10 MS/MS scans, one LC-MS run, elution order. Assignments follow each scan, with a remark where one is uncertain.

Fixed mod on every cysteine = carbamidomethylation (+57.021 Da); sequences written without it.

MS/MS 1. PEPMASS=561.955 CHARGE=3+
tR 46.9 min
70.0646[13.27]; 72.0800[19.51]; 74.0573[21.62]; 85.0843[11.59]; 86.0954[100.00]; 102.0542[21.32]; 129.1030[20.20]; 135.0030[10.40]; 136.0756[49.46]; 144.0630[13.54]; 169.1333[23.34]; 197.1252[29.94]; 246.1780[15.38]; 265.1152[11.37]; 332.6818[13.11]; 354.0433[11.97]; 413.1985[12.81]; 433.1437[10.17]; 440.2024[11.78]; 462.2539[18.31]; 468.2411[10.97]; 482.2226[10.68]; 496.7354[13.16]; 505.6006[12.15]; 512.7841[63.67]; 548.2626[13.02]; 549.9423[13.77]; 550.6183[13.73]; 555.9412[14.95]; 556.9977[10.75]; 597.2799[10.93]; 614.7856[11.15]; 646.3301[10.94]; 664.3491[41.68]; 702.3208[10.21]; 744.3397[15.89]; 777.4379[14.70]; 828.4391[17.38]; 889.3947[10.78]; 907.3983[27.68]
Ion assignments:
mz,ion
246.1780,y2 +VK
462.2539,y4 +SE
664.3491,y6 +TT
332.6818,y6^2
777.4379,y7 +L
744.3397,b6
907.3983,b7 +Y
129.1030,y1-18
646.3301,y6-18
468.2411,b4-18
597.2799,b5-18
889.3947,b7-18
102.0542,a1
555.9412,prec-18^3
72.0800,V immonium
86.0954,L/I immonium
136.0756,Y immonium
Likeliest peptide: EKLDEEYLTTSEVK
Posterior probability: 90%
Molecular formula: C73H118N16O29
Bonds covered: 5 of 13
Precursor neutral mass: 1682.843 Da
Residues whose order the peaks leave open: E1-E6, S11-E12, V13-K14

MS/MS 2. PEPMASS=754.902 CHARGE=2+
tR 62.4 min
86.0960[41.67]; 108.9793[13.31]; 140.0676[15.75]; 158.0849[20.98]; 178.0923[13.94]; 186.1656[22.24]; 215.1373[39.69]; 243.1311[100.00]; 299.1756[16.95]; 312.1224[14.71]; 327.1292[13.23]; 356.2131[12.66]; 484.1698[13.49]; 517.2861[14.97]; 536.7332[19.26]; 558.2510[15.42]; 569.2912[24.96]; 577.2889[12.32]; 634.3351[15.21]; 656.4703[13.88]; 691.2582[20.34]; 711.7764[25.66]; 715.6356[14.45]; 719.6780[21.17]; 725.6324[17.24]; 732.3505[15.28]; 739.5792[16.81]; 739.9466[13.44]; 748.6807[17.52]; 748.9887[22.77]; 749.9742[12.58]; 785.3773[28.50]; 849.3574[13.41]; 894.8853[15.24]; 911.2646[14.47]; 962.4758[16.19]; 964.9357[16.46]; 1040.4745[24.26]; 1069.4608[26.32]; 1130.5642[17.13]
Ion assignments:
mz,ion
517.2861,y4
1040.4745,y8
577.2889,y9^2 +L
243.1311,b2 +LE
356.2131,b3 +I
1130.5642,b10-18
215.1373,a2
86.0960,L/I immonium
Likeliest peptide: LEILEQEHGVWR
Posterior probability: 90%
Molecular formula: C68H105N19O20
Bonds covered: 4 of 11
Precursor neutral mass: 1507.789 Da
Residues whose order the peaks leave open: L1-E2, E5-H8, G9-R12

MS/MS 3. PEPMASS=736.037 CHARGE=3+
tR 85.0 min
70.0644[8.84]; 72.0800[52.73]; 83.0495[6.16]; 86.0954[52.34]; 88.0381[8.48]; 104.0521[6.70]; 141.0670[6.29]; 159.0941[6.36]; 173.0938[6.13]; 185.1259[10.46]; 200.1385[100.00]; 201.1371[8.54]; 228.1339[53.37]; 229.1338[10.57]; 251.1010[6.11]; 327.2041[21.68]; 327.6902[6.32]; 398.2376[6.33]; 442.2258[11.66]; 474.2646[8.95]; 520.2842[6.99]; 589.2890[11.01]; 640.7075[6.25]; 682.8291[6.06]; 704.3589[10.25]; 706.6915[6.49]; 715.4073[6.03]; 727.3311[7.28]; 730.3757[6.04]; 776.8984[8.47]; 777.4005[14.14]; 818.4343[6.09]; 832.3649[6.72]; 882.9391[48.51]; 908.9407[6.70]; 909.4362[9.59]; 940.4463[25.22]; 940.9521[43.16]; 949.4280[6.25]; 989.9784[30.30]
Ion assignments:
mz,ion
474.2646,y4
715.4073,y7 +AAV
776.8984,y14^2
882.9391,y16^2 +PD
940.4463,y17^2 +D
989.9784,y18^2 +V
228.1339,b2 +NL
327.2041,b3 +V
442.2258,b4 +D
200.1385,a2
185.1259,int(IA)
70.0644,P immonium
72.0800,V immonium
86.0954,L/I immonium
88.0381,D immonium
159.0941,W immonium
777.4005,y14^2 13C
940.9521,y17^2 13C
Likeliest peptide: NLVDPDSQIADWHAAVEGLR
Posterior probability: 90%
Molecular formula: C96H148N28O32
Bonds covered: 6 of 19
Precursor neutral mass: 2205.089 Da
Residues whose order the peaks leave open: N1-L2, P5-D6, S7-H13, A14-V16, E17-R20

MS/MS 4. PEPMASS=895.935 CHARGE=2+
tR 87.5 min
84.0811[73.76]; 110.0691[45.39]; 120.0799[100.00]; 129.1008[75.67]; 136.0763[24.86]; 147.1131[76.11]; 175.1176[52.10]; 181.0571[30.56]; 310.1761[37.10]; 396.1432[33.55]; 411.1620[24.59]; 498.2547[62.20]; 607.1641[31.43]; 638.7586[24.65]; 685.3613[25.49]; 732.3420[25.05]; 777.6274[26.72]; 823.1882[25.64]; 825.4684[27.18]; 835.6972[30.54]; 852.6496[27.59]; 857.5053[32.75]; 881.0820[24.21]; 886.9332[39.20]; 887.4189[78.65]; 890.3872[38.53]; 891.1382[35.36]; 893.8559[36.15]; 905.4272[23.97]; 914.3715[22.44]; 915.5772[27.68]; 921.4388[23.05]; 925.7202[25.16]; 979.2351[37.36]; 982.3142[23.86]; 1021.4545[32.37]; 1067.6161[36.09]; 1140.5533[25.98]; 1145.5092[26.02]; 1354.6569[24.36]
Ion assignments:
mz,ion
147.1131,y1 +K
310.1761,y2 +Y
498.2547,y4 +ST
921.4388,y7 +EFF
129.1008,y1-18
732.3420,b12-18^2
886.9332,prec-18^2
887.4189,prec-17^2
84.0811,K-17 immonium
120.0799,F immonium
136.0763,Y immonium
Likeliest peptide: QLRDEIDEFFSTYK
Posterior probability: 90%
Molecular formula: C81H119N19O27
Bonds covered: 4 of 13
Precursor neutral mass: 1789.855 Da
Residues whose order the peaks leave open: Q1-D7, E8-F10, S11-T12

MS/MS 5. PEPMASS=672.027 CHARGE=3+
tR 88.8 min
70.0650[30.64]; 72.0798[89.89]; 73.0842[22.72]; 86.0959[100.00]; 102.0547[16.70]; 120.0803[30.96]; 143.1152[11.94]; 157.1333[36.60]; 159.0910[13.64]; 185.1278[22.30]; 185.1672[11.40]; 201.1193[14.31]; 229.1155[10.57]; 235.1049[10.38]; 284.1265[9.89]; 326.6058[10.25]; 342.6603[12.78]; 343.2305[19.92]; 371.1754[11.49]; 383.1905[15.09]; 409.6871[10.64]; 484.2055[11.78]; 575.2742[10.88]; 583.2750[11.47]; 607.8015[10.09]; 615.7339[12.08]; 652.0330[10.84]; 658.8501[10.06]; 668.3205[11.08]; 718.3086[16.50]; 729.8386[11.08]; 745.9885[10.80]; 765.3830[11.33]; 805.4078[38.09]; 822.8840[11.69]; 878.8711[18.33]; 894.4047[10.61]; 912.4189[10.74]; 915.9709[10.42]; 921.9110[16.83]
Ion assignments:
mz,ion
343.2305,y3 +PVK
805.4078,y7
185.1278,b2 +AI
668.3205,b7
765.3830,y14-17^2
157.1333,a2
284.1265,int(PAD)
484.2055,int(PADAE)
583.2750,int(PADAEV)
70.0650,P immonium
72.0798,V immonium
86.0959,L/I immonium
102.0547,E immonium
120.0803,F immonium
Likeliest peptide: AIPADAEVTVELGEEFPVK
Posterior probability: 60%
Precursor neutral mass: 2013.059 Da

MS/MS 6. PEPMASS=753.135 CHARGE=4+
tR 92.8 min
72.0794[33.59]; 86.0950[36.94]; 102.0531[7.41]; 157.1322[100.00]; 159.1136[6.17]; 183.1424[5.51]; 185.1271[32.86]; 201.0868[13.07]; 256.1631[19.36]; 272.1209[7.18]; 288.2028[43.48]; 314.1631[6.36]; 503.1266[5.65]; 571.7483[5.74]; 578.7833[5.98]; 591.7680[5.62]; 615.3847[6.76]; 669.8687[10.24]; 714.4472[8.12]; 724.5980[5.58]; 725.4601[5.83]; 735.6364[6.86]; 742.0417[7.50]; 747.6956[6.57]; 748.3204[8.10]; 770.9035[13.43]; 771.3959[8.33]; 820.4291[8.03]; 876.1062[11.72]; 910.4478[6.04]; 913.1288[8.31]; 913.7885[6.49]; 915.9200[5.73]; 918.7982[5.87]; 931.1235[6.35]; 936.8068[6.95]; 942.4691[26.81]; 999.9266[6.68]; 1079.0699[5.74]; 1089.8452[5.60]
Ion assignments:
mz,ion
288.2028,y2 +LR
615.3847,y5 +LVD
714.4472,y6 +V
669.8687,y12^2
770.9035,y14^2 +SD
820.4291,y15^2 +V
918.7982,y25^3
942.4691,y26^3 +A
185.1271,b2 +AL
256.1631,b3 +A
157.1322,a2
201.0868,int(AE)
72.0794,V immonium
86.0950,L/I immonium
102.0531,E immonium
Likeliest peptide: ALAETFEDHGLSVVSDGTDTHLVLVDLR
Posterior probability: 90%
Molecular formula: C131H209N35O46
Bonds covered: 8 of 27
Precursor neutral mass: 3008.511 Da
Residues whose order the peaks leave open: A1-L2, E4-V13, S15-D16, G17-L22, L24-D26, L27-R28

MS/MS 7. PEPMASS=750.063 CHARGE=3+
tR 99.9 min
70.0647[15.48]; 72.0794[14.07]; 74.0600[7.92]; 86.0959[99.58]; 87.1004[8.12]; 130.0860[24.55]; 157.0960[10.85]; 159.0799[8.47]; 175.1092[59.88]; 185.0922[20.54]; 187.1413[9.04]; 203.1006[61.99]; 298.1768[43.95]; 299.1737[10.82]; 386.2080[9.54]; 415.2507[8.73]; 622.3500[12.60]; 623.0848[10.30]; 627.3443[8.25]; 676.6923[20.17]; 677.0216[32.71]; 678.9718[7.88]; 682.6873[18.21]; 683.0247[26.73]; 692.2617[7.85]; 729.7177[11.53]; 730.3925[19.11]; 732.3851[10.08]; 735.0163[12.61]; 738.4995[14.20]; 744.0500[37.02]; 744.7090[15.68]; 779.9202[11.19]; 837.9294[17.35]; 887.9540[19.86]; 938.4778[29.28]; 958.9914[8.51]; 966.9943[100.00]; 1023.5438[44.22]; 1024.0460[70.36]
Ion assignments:
mz,ion
622.3500,y10^2
730.3925,y12^2 +SE
779.9202,y13^2 +V
887.9540,y15^2 +TD
938.4778,y16^2 +T
966.9943,y17^2 +G
1023.5438,y18^2 +I
682.6873,y18^3
203.1006,b2 +TT
185.0922,b2-18
298.1768,b3-18
74.0600,a1
175.1092,a2
744.0500,prec-18^3
72.0794,V immonium
86.0959,L/I immonium
87.1004,L/I immonium 13C
683.0247,y18^3 13C
1024.0460,y18^2 13C
Likeliest peptide: TTIGTTDVSEVRDELETLIR
Posterior probability: 90%
Molecular formula: C94H162N26O37
Bonds covered: 7 of 19
Precursor neutral mass: 2247.167 Da
Residues whose order the peaks leave open: T6-D7, S9-E10, V11-R20

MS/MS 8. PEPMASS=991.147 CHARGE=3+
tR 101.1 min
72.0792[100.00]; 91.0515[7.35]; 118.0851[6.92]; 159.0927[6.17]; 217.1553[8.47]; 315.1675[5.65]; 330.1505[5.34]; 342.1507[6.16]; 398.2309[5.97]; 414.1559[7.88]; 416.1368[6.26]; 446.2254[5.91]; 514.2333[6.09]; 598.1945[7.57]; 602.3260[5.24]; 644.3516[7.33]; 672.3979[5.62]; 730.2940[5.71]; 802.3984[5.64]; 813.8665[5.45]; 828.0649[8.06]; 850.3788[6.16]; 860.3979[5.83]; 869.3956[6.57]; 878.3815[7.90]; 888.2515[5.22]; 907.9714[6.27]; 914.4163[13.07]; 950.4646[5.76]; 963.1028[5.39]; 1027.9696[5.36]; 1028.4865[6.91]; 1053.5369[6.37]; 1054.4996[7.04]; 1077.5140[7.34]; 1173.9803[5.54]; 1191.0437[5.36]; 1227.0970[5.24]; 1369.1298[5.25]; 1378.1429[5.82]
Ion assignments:
mz,ion
118.0851,y1 +V
217.1553,y2 +V
1054.4996,b8
813.8665,b14^2
878.3815,b15^2 +E
1027.9696,b18^2 +AVE
1077.5140,b19^2 +V
1378.1429,b25^2
869.3956,b15-18^2
1369.1298,b25-18^2
72.0792,V immonium
159.0927,W immonium
Likeliest peptide: EYVPHWLETEGVDAEAVEVVQTSDAVV
Posterior probability: 90%
Molecular formula: C132H199N31O47
Bonds covered: 7 of 26
Precursor neutral mass: 2970.419 Da
Residues whose order the peaks leave open: E1-E8, T9-A14, A16-E18, V20-A25

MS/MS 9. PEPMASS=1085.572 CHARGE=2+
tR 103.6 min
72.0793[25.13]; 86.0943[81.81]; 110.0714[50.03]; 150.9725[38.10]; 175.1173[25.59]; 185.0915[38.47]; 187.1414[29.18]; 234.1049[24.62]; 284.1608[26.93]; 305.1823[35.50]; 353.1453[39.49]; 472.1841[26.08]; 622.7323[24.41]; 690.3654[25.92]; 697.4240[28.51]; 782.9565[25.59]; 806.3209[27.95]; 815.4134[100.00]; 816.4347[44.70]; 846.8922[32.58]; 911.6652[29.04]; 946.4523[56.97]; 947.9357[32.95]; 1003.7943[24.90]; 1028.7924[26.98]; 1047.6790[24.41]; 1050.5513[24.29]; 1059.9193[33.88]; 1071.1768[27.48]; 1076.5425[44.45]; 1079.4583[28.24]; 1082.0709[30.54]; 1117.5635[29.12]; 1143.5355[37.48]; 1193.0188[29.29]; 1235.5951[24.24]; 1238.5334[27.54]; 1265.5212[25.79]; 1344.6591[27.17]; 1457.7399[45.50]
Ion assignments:
mz,ion
175.1173,y1 +R
815.4134,y8
946.4523,y9 +M
1344.6591,y13
1457.7399,y14 +I
1076.5425,prec-18^2
72.0793,V immonium
86.0943,L/I immonium
Likeliest peptide: ALLGQTEIDLGIMPGWGGSVR
Posterior probability: 90%
Molecular formula: C96H156N26O29S
Bonds covered: 5 of 20
Precursor neutral mass: 2169.129 Da
Residues whose order the peaks leave open: A1-E7, D9-I12, P14-V20

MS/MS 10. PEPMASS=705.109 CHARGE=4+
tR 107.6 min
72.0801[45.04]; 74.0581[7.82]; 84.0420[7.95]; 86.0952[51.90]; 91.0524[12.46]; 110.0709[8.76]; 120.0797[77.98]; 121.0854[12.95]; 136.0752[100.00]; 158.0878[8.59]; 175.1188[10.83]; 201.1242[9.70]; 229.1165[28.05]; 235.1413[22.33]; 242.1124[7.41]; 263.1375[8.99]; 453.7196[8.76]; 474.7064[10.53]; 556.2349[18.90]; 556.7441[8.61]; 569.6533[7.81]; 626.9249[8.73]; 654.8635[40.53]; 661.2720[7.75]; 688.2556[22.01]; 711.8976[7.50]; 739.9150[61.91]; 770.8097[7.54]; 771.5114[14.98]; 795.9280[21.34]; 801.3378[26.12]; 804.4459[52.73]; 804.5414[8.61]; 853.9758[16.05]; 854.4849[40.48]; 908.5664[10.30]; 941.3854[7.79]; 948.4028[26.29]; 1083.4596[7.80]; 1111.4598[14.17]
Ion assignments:
mz,ion
175.1188,y1 +R
771.5114,y7
908.5664,y8 +H
654.8635,y12^2
739.9150,y14^2 +GI
804.4459,y15^2 +E
853.9758,y16^2 +V
569.6533,y16^3
688.2556,b6
801.3378,b7 +L
948.4028,b8 +F
474.7064,b8^2
1111.4598,b9 +Y
556.2349,b9^2
795.9280,y15-17^2
201.1242,int(VT)
229.1165,int(VE)
263.1375,int(YV)
72.0801,V immonium
86.0952,L/I immonium
110.0709,H immonium
120.0797,F immonium
136.0752,Y immonium
Likeliest peptide: RDGDDELFYVEGIGEDVHGVTLLLR
Posterior probability: 90%
Molecular formula: C124H193N33O42
Bonds covered: 10 of 24
Precursor neutral mass: 2816.407 Da
Residues whose order the peaks leave open: R1-E6, G12-I13, G14-V17, G19-L24

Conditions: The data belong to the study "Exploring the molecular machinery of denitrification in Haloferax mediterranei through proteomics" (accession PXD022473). This one is from Haloferax mediterranei ATCC 33500. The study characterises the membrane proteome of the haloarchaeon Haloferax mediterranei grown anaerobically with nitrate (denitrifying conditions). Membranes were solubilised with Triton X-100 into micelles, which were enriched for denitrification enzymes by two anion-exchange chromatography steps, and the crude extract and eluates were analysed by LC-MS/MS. Sample details: strain: R-4 (ATCC 33500); material: membrane fraction (detergent micelles); genotype: wild type; treatment: anaerobic with 50 mM nitrate (denitrifying); time: 6 days anaerobic incubation; medium: 20% salt water with 0.5% yeast extract; extract: Triton X-100 solubilised membrane proteins; method: reversed-phase peptide LC, positive ESI QTOF, Auto MS/MS. Digest: trypsin. The data were collected using CID fragmentation.